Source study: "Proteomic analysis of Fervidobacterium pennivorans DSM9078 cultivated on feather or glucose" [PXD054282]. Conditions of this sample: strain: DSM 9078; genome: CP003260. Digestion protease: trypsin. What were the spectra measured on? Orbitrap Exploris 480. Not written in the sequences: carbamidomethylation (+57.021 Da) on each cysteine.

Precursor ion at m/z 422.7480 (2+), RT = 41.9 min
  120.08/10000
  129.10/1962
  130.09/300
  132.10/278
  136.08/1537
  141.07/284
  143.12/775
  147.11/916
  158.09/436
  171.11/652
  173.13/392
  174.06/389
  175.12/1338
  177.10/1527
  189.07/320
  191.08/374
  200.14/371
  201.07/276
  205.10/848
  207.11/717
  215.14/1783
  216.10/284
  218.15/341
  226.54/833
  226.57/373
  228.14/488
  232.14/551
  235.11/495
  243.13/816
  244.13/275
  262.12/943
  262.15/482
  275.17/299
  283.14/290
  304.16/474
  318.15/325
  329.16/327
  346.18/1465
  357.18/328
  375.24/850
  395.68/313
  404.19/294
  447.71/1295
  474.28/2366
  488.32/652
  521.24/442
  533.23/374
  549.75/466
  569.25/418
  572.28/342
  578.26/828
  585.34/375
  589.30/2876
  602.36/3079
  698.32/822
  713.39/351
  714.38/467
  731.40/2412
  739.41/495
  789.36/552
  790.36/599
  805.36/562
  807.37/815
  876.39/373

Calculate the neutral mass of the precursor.
843.481 Da, calculated as (m/z − 1.00728) × 2.

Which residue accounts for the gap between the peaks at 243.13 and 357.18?
The separation is 114.05, consistent with asparagine (N) at residue mass 114.04.

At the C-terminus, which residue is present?
It is arginine (R).

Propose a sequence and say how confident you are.
IENLLSR
Confidence: 85%
Other contenders: LENITVR (15%)

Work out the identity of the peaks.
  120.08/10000 [?]
  129.10/1962 [?]
  130.09/300 [?]
  132.10/278 [?]
  136.08/1537 [?]
  141.07/284 [?]
  143.12/775 [?]
  147.11/916 [?]
  158.09/436 [y1-NH3]
  171.11/652 [?]
  173.13/392 [?]
  174.06/389 [?]
  175.12/1338 [y1]
  177.10/1527 [?]
  189.07/320 [?]
  191.08/374 [?]
  200.14/371 [?]
  201.07/276 [?]
  205.10/848 [?]
  207.11/717 [?]
  215.14/1783 [a2]
  216.10/284 [?]
  218.15/341 [?]
  226.54/833 [?]
  226.57/373 [?]
  228.14/488 [?]
  232.14/551 [?]
  235.11/495 [?]
  243.13/816 [b2]
  244.13/275 [?]
  262.12/943 [?]
  262.15/482 [y2]
  275.17/299 [?]
  283.14/290 [?]
  304.16/474 [?]
  318.15/325 [?]
  329.16/327 [?]
  346.18/1465 [?]
  357.18/328 [b3]
  375.24/850 [y3]
  395.68/313 [?]
  404.19/294 [?]
  447.71/1295 [?]
  474.28/2366 [?]
  488.32/652 [y4]
  521.24/442 [?]
  533.23/374 [?]
  549.75/466 [?]
  569.25/418 [?]
  572.28/342 [?]
  578.26/828 [?]
  585.34/375 [y5-NH3]
  589.30/2876 [?]
  602.36/3079 [y5]
  698.32/822 [?]
  713.39/351 [y6-H2O]
  714.38/467 [y6-NH3]
  731.40/2412 [y6]
  739.41/495 [?]
  789.36/552 [?]
  790.36/599 [?]
  805.36/562 [?]
  807.37/815 [?]
  876.39/373 [?]

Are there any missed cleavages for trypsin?
There are none.

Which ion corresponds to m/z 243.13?
The peak at m/z 243.13 is assigned to b2, which represents the first 2 residues (IE), charge 1+.

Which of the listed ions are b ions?
b2 and b3.